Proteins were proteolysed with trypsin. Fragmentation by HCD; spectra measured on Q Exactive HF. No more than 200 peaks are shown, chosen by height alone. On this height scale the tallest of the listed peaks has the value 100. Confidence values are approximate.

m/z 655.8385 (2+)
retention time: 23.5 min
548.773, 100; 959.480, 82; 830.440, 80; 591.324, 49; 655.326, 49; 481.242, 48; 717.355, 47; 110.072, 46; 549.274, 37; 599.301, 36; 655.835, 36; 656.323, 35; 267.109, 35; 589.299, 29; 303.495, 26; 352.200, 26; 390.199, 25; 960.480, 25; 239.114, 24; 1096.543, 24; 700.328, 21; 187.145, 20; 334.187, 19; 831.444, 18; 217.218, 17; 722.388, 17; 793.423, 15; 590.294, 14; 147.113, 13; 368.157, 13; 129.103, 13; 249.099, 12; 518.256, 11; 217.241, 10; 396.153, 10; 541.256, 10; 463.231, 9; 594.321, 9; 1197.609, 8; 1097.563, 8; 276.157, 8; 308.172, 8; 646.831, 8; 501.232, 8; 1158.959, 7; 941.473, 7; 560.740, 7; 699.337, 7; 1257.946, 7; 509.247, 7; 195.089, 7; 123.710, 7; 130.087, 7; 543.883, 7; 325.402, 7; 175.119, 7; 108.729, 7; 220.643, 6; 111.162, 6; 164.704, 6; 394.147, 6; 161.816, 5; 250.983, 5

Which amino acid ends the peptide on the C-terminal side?
Lysine, symbol K.

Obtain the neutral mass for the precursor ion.
The value is 1309.662 Da, the product of (m/z − 1.00728) and 2.

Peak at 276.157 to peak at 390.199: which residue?
Measured gap 114.042 versus residue mass 114.043: a match to asparagine (N).

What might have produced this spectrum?
  ITHEIQAQNEK, very high, 99%

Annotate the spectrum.
548.77 y9^2+, 959.48 y8, 830.44 y7, 481.24 b4, 717.36 y6, 110.07 immonium H, 549.27 y9^2+ iso1, 599.30 y10^2+, 267.11 HE internal, 589.30 y5, 352.20 b3, 390.20 y3, 960.48 y8 iso1, 239.11 TH internal, 1096.54 y9, 700.33 y6-17, 187.15 a2, 334.19 b3-18, 831.44 y7 iso1, 722.39 b6, 793.42 b7, 590.29 y10-18^2+, 147.11 y1, 368.16 THE internal, 129.10 y1-18, 249.10 HE-18 internal, 518.26 y4, 463.23 b4-18, 594.32 b5, 1197.61 y10, 276.16 y2, 646.83 parent-18^2+, 501.23 y4-17, 941.47 y8-18, 699.34 y6-18, 130.09 y1-17

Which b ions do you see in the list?
b3, b4, b5, b6 and b7.

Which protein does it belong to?
Tat-binding protein-1 (Rpt5, Q9XZC3), residues 55 to 65.